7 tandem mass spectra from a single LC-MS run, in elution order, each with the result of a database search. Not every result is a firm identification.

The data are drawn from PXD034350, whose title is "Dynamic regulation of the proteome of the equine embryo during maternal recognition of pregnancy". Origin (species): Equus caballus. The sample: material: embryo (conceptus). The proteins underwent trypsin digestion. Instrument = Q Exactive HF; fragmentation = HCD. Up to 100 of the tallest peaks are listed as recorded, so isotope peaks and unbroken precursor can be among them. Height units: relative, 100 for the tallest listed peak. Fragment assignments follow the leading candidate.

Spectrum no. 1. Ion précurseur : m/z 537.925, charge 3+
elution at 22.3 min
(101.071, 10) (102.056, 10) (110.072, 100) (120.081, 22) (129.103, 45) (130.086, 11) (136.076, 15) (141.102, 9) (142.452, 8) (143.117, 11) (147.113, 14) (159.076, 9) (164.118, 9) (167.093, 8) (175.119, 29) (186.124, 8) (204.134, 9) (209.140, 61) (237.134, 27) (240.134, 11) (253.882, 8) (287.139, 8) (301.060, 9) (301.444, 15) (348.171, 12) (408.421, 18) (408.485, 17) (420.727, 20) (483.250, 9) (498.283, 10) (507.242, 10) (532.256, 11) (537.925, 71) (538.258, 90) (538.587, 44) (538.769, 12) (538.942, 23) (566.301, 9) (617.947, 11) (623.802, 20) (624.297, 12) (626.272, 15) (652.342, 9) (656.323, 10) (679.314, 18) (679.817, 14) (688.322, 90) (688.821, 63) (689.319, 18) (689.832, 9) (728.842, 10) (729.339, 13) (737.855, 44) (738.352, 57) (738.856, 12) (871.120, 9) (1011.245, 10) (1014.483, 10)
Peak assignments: [(102.056, "E immonium"), (110.072, "H immonium"), (120.081, "F immonium"), (175.119, "y1"), (209.140, "a2"), (237.134, "b2"), (348.171, "b3-H2O"), (420.727, "y6²⁺"), (498.283, "y4"), (532.256, "parent-NH3³⁺"), (537.925, "parent³⁺"), (538.258, "parent³⁺ isotope"), (538.587, "parent³⁺ 2nd isotope"), (623.802, "y10²⁺"), (626.272, "b10²⁺"), (679.314, "y11-H2O²⁺"), (679.817, "y11-H2O²⁺ isotope"), (688.322, "y11²⁺"), (688.821, "y11²⁺ isotope"), (689.319, "y11²⁺ 2nd isotope"), (728.842, "y12-H2O²⁺"), (729.339, "y12-NH3²⁺"), (737.855, "y12²⁺"), (738.352, "y12²⁺ isotope"), (738.856, "y12²⁺ 2nd isotope")]
Top candidate: HVESFGDRE[Carbamidomethyl]HVSR [50%]; else HVESFGDREH[Carbamidomethyl]VSR [20%]
Localization is not certain.

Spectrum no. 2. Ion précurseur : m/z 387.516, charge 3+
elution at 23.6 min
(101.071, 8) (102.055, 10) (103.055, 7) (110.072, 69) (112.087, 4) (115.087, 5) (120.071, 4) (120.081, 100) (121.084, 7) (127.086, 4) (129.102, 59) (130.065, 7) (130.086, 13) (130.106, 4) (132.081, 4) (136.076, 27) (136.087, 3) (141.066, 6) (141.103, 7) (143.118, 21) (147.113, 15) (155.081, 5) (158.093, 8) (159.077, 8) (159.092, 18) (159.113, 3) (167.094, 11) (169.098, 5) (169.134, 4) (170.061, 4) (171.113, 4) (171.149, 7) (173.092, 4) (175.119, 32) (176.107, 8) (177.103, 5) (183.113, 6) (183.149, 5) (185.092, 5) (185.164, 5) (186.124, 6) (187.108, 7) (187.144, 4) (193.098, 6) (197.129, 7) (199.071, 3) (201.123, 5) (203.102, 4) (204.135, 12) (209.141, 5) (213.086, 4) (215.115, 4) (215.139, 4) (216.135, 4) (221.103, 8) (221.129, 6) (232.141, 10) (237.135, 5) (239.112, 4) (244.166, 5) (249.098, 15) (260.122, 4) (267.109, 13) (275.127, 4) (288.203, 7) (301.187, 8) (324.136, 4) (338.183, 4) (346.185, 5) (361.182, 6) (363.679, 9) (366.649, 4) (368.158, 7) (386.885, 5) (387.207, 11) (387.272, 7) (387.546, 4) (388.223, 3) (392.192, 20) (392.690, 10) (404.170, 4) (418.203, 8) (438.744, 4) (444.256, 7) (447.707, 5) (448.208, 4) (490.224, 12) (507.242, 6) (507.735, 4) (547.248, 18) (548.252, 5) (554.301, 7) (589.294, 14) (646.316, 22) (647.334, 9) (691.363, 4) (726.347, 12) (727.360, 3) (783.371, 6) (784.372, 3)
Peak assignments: [(102.055, "E immonium"), (110.072, "H immonium"), (112.087, "R-NH3 immonium"), (120.081, "F immonium"), (121.084, "F immonium isotope"), (158.093, "y1-NH3"), (175.119, "y1"), (215.115, "y2-NH3"), (221.129, "a2"), (232.141, "y2"), (361.182, "y3"), (368.158, "TEH internal"), (392.192, "y6²⁺"), (392.690, "y6²⁺ isotope"), (447.707, "y7-H2O²⁺"), (448.208, "y7-H2O²⁺ isotope"), (507.242, "y8²⁺"), (547.248, "y4"), (548.252, "y4 isotope"), (646.316, "y5"), (783.371, "y6"), (784.372, "y6 isotope")]
Top candidate: FTEHVE[Carbamidomethyl]EGR [30%]; else FTEHVEE[Carbamidomethyl]GR [30%]; else FTEH[Carbamidomethyl]VEEGR [10%]
Localization is not certain.

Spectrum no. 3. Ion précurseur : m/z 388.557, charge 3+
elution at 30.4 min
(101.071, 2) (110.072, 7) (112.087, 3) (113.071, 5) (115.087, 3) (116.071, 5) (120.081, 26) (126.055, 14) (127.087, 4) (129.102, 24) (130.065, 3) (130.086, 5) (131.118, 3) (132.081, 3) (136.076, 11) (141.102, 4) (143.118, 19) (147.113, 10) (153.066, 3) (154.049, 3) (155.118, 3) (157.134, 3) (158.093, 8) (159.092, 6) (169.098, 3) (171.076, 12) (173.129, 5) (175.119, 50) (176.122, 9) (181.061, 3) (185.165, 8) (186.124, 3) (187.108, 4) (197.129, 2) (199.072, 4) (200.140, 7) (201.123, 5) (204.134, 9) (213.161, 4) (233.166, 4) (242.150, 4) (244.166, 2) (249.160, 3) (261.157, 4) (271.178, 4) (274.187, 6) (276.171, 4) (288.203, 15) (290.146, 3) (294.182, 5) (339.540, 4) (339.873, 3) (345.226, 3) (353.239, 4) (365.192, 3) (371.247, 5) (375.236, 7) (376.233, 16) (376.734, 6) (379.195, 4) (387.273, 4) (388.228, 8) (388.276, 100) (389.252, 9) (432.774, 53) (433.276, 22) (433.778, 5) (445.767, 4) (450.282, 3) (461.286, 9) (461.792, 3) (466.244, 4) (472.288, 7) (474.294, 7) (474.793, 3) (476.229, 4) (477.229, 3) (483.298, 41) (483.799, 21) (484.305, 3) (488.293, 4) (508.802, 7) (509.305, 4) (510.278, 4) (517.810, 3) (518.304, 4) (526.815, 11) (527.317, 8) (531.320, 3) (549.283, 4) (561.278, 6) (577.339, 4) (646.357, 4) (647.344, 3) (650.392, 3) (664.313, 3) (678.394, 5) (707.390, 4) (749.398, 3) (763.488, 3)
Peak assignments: [(112.087, "R-NH3 immonium"), (120.081, "F immonium"), (158.093, "y1-NH3"), (175.119, "y1"), (176.122, "y1 isotope"), (271.178, "y2-NH3"), (288.203, "y2"), (345.226, "y3"), (461.286, "b3"), (518.304, "b4"), (531.320, "y5"), (646.357, "y6")]
Top candidate: [Carbamidomethyl]-FKKGDSVGLR [25%]; else FKK[Carbamidomethyl]GDSVGLR [25%]; else FKKGD[Carbamidomethyl]SVGLR [20%]
Localization is not certain.

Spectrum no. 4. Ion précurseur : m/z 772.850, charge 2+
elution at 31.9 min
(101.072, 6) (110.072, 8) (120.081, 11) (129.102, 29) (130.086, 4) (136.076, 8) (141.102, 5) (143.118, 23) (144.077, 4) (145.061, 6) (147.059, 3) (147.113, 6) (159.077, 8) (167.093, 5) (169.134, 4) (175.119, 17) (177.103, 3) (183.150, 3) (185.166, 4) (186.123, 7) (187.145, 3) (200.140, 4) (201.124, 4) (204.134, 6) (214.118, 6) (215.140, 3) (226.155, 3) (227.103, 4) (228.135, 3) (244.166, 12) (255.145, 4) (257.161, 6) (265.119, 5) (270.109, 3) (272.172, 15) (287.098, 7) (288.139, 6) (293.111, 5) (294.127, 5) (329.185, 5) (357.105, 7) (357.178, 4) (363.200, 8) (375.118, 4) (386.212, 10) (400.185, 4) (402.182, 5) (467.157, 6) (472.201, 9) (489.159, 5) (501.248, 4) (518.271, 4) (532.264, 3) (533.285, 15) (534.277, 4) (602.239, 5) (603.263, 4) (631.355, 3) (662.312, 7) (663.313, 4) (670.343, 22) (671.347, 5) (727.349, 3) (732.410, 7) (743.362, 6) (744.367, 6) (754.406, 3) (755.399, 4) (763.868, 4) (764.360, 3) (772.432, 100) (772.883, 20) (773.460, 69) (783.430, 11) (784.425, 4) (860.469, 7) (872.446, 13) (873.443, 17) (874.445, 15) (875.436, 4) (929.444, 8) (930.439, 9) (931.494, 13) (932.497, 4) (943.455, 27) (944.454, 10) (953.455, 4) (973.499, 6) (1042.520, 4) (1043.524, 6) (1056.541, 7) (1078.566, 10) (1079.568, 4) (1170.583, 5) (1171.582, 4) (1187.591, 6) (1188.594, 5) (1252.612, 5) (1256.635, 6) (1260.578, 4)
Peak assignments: [(110.072, "H immonium"), (120.081, "F immonium"), (145.061, "a1"), (175.119, "y1"), (255.145, "y2-NH3"), (272.172, "y2"), (357.105, "b3-H2O"), (375.118, "b3"), (386.212, "y3"), (489.159, "b4"), (501.248, "NLC[Carbamidomethyl]L internal"), (533.285, "y4"), (602.239, "b5"), (670.343, "y5"), (671.347, "y5 isotope"), (783.430, "y6"), (943.455, "y7"), (944.454, "y7 isotope"), (1056.541, "y8"), (1170.583, "y9"), (1171.582, "y9 isotope")]
Top candidate: [Carbamidomethyl]-DSDNLC[Carbamidomethyl]LHFNPR [60%]; else DSD[Carbamidomethyl]NLC[Carbamidomethyl]LHFNPR [10%]; else D[Carbamidomethyl]SDNLC[Carbamidomethyl]LHFNPR [5%]
Localization is not certain.

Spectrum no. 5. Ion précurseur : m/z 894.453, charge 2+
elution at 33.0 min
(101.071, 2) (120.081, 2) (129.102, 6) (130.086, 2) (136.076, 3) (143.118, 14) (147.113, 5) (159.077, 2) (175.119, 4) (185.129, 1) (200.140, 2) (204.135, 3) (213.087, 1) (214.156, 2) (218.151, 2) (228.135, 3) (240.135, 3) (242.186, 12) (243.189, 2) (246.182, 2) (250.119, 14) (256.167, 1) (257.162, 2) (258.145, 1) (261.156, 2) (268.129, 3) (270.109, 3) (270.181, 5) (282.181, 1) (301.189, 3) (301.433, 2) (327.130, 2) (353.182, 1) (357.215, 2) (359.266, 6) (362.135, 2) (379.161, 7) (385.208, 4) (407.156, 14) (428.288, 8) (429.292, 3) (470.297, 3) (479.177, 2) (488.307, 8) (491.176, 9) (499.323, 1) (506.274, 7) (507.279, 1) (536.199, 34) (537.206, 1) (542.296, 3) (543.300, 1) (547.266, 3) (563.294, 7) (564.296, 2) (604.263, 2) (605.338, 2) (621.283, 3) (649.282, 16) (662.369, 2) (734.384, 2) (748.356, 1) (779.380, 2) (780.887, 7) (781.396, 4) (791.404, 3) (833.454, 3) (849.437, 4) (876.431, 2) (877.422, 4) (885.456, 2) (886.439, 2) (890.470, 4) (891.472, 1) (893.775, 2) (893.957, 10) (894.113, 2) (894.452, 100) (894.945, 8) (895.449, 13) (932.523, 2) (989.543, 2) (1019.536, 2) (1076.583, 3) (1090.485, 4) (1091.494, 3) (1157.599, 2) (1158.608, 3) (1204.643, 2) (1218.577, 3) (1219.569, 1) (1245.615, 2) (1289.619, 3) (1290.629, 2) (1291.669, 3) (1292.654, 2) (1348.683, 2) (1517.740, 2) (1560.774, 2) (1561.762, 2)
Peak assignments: [(101.071, "Q immonium"), (136.076, "Y immonium"), (175.119, "y1"), (200.140, "a2"), (228.135, "b2"), (506.274, "y4"), (507.279, "y4 isotope"), (605.338, "y5"), (780.887, "y14²⁺"), (781.396, "y14²⁺ isotope"), (791.404, "y6"), (885.456, "parent-H2O²⁺"), (890.470, "y7"), (891.472, "y7 isotope"), (894.452, "parent²⁺"), (989.543, "y8"), (1076.583, "y9"), (1204.643, "y10"), (1291.669, "y11"), (1348.683, "y12"), (1560.774, "y14")]
Top candidate: INPDGSQSVVE[Carbamidomethyl]VPYAR [60%]

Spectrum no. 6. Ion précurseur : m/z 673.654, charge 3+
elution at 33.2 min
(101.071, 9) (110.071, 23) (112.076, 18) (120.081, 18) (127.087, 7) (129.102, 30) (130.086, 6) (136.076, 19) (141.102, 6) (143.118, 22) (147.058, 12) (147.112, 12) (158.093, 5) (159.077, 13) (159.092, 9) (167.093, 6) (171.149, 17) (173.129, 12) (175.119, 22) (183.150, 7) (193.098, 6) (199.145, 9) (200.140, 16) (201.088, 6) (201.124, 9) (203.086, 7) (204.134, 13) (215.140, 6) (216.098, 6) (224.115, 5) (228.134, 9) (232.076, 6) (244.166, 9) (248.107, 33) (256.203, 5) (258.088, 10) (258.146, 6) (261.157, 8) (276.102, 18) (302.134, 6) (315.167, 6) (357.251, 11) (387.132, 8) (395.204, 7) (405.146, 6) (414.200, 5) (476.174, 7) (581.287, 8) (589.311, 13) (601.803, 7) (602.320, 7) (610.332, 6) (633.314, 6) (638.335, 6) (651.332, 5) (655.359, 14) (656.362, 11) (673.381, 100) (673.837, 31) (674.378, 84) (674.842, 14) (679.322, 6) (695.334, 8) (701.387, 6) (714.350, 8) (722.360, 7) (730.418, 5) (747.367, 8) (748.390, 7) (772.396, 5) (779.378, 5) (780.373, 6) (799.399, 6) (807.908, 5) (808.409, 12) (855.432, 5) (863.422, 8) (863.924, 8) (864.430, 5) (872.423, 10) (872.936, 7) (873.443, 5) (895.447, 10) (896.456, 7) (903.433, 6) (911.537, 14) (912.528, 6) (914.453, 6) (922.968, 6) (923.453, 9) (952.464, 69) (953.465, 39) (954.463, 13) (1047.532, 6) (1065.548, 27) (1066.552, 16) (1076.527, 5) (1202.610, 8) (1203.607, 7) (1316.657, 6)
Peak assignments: [(101.071, "Q immonium"), (110.071, "H immonium"), (136.076, "Y immonium"), (147.058, "a1"), (158.093, "y1-NH3"), (159.092, "W immonium"), (173.129, "SL-CO internal"), (175.119, "y1"), (200.140, "VQ-CO internal"), (201.088, "EA internal"), (201.124, "SL internal"), (228.134, "VQ internal"), (248.107, "a2"), (258.088, "b2-H2O"), (258.146, "IGS internal"), (276.102, "b2"), (302.134, "TEA internal"), (315.167, "SLN internal"), (387.132, "b3-H2O"), (395.204, "y3"), (405.146, "b3"), (476.174, "b4"), (581.287, "y4"), (601.803, "y10²⁺"), (695.334, "y5"), (714.350, "y12-NH3²⁺"), (772.396, "y13²⁺"), (799.399, "y14-NH3²⁺"), (807.908, "y14²⁺"), (808.409, "y6"), (863.422, "y15-H2O²⁺"), (863.924, "y15-H2O²⁺ isotope"), (864.430, "y15-H2O²⁺ 2nd isotope"), (872.423, "y15²⁺"), (895.447, "y7"), (896.456, "y7 isotope"), (914.453, "y16-NH3²⁺"), (922.968, "y16²⁺"), (952.464, "y8"), (953.465, "y8 isotope"), (954.463, "y8 2nd isotope"), (1047.532, "y9-H2O"), (1065.548, "y9"), (1066.552, "y9 isotope"), (1202.610, "y10"), (1203.607, "y10 isotope"), (1316.657, "y11")]
Top candidate: [Carbamyl]-MTEAVQNHIGSLNWGYR [85%]
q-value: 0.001; Stretches of unproven order: V5-Q6, G15-Y16

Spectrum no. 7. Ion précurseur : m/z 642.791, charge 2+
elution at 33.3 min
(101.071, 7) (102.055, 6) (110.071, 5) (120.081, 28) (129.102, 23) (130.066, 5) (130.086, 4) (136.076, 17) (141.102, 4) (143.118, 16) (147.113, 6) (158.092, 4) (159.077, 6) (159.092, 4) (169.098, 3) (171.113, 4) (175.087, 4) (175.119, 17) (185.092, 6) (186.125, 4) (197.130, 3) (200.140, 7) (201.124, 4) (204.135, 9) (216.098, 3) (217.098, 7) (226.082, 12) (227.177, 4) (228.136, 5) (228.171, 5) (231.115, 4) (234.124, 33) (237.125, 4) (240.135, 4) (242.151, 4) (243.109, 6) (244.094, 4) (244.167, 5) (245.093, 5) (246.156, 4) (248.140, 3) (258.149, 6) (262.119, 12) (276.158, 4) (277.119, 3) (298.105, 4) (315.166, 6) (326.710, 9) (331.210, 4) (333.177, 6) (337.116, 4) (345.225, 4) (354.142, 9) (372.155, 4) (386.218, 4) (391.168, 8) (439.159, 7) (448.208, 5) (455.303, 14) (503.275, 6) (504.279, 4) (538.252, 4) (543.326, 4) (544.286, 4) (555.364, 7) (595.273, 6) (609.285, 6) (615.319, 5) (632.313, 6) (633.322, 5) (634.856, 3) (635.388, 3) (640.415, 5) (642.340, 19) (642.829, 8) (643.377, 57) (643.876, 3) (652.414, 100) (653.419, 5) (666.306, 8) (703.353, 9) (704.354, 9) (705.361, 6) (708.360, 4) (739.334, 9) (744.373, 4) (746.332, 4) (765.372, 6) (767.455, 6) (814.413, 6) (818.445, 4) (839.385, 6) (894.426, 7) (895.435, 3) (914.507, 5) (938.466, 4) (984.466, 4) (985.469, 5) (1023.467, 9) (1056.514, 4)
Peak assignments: [(102.055, "E immonium"), (120.081, "F immonium"), (129.102, "y1-H2O"), (130.086, "y1-NH3"), (147.113, "y1"), (234.124, "a2"), (245.093, "b2-NH3"), (262.119, "b2"), (315.166, "y2-H2O"), (333.177, "y2"), (391.168, "b3"), (448.208, "y3"), (595.273, "y4"), (666.306, "y5"), (765.372, "y6"), (894.426, "y7"), (895.435, "y7 isotope"), (1023.467, "y8")]
Top candidate: NFEEVAFDE[Carbamidomethyl]K [70%]